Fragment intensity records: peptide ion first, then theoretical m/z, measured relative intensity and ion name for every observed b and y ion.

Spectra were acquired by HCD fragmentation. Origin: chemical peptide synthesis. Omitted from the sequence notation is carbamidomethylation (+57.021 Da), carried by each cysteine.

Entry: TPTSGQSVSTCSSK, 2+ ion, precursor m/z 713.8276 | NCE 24
<pre>
[199.108] 29 <b2>
[387.187] 14 <b4>
[572.267] 14 <b6>
[614.777] 43 <y12++>
[663.304] 100 <y13++>
[669.287] 57 <y6>
[768.356] 29 <y7>
[855.388] 57 <y8>
[983.446] 14 <y9>
[1040.468] 43 <y10>
[1127.500] 43 <y11>
[1228.547] 43 <y12>
</pre>

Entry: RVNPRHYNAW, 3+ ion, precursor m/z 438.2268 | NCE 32
<pre>
[205.097] 30 <y1>
[256.177] 2 <b2>
[276.134] 8 <y2>
[312.190] 11 <b5++>
[380.720] 32 <b6++>
[462.252] 22 <b7++>
[519.273] 100 <b8++>
[554.792] 32 <b9++>
[623.374] 7 <b5>
</pre>

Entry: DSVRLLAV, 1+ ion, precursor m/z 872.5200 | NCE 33
<pre>
[189.123] 2 <y2>
[203.066] 4 <b2>
[302.135] 6 <b3>
[415.292] 1 <y4>
[458.236] 32 <b4>
[571.393] 4 <y5>
[670.461] 4 <y6>
[684.404] 9 <b6>
[755.441] 16 <b7>
[757.493] 100 <y7>
</pre>

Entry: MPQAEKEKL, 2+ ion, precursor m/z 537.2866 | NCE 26
<pre>
[132.102] 2 <y1>
[229.101] 7 <b2>
[260.197] 6 <y2>
[357.159] 6 <b3>
[389.239] 2 <y3>
[423.240] 12 <y7++>
[428.196] 3 <b4>
[471.766] 100 <y8++>
[517.334] 4 <y4>
[557.239] 3 <b5>
[646.377] 5 <y5>
[685.334] 2 <b6>
[717.414] 16 <y6>
[814.376] 6 <b7>
[845.473] 16 <y7>
[942.525] 21 <y8>
</pre>

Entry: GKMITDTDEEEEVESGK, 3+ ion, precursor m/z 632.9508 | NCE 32
<pre>
[147.113] 19 <y1>
[186.124] 41 <b2>
[204.134] 32 <y2>
[260.142] 5 <y5++>
[291.166] 100 <y3>
[317.164] 19 <b3>
[420.209] 85 <y4>
[430.248] 47 <b4>
[519.277] 79 <y5>
[531.296] 18 <b5>
[646.323] 19 <b6>
[648.320] 91 <y6>
[747.371] 9 <b7>
[777.362] 94 <y7>
[862.398] 34 <b8>
[906.405] 44 <y8>
[991.440] 20 <b9>
[1035.448] 14 <y9>
[1120.483] 12 <b10>
[1150.475] 6 <y10>
[1249.525] 4 <b11>
[1251.522] 5 <y11>
[1378.568] 2 <b12>
</pre>

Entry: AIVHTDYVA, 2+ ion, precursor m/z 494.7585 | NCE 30
<pre>
[185.128] 4 <b2>
[189.123] 10 <y2>
[319.169] 3 <b6++>
[400.701] 2 <b7++>
[421.256] 9 <b4>
[522.303] 5 <b5>
[637.330] 43 <b6>
[800.394] 100 <b7>
[804.389] 1 <y7>
[899.462] 11 <b8>
</pre>

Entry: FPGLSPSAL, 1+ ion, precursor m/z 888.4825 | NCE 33
<pre>
[132.102] 3 <y1>
[203.139] 5 <y2>
[245.128] 15 <b2>
[290.171] 9 <y3>
[302.150] 39 <b3>
[387.224] 100 <y4>
[415.234] 12 <b4>
[474.256] 47 <y5>
[502.266] 33 <b5>
[599.319] 2 <b6>
[686.351] 5 <b7>
[741.414] 29 <y8>
[757.388] 6 <b8>
</pre>

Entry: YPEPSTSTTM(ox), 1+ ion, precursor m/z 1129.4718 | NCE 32
<pre>
[166.053] 9 <y1>
[261.123] 20 <b2>
[267.101] 18 <y2>
[368.149] 8 <y3>
[390.166] 31 <b3>
[455.181] 6 <y4>
[487.219] 7 <b4>
[556.228] 13 <y5>
[574.251] 15 <b5>
[643.260] 3 <y6>
[675.298] 14 <b6>
[740.313] 100 <y7>
[762.330] 9 <b7>
[863.378] 8 <b8>
[869.356] 4 <y8>
[964.426] 8 <b9>
[966.408] 13 <y9>
</pre>

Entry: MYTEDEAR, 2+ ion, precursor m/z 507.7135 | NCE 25
<pre>
[175.119] 2 <y1>
[246.156] 5 <y2>
[295.111] 37 <b2>
[360.662] 5 <y6++>
[375.199] 4 <y3>
[396.159] 6 <b3>
[442.193] 6 <y7++>
[490.226] 12 <y4>
[619.268] 17 <y5>
[720.316] 100 <y6>
[883.379] 24 <y7>
</pre>

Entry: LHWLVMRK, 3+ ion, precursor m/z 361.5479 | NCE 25
<pre>
[147.113] 3 <y1>
[217.631] 6 <y3++>
[251.150] 51 <b2>
[267.165] 7 <y4++>
[303.214] 10 <y2>
[323.707] 2 <y5++>
[325.195] 2 <b5++>
[416.747] 29 <y6++>
[434.254] 100 <y3>
[437.230] 54 <b3>
[468.765] 2 <b7++>
[485.276] 75 <y7++>
[533.323] 57 <y4>
[550.314] 25 <b4>
[646.407] 32 <y5>
[649.382] 2 <b5>
[832.486] 15 <y6>
</pre>